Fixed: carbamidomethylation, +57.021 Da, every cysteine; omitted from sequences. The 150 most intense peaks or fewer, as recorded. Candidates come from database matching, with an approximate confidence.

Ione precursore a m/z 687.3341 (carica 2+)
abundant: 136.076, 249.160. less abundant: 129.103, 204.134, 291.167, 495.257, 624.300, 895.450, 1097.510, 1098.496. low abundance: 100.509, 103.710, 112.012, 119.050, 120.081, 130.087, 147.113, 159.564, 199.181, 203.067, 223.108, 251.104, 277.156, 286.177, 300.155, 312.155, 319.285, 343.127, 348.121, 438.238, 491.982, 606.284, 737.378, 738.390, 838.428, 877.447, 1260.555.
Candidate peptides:
1) IYSDGTLEGFSGK (prob. 99%)
Elemental formula: C61H92N14O22
Error: +1.9 ppm
Explained intensity: 89%
Cleavages seen: 11 of 12
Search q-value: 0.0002
From protein: FecR protein domain-containing protein (TPE_2136, S5ZW88)
Neutral mass: 1372.654 Da
Peak labels: 120.08 immonium F, 129.10 y1-H2O, 130.09 y1-NH3, 136.08 immonium Y, 147.11 y1, 203.07 internal SD, 204.13 y2, 223.11 internal YS-CO, 249.16 a2, 251.10 internal YS, 277.16 b2, 291.17 y3, 300.16 internal LEG, 438.24 y4, 495.26 y5, 606.28 y6-H2O, 624.30 y6, 737.38 y7, 838.43 y8, 877.45 y9-H2O, 895.45 y9, 1097.51 y11, 1260.56 y12

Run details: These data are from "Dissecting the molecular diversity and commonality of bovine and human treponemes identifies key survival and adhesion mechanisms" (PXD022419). Enzyme: trypsin. MS used: Q Exactive.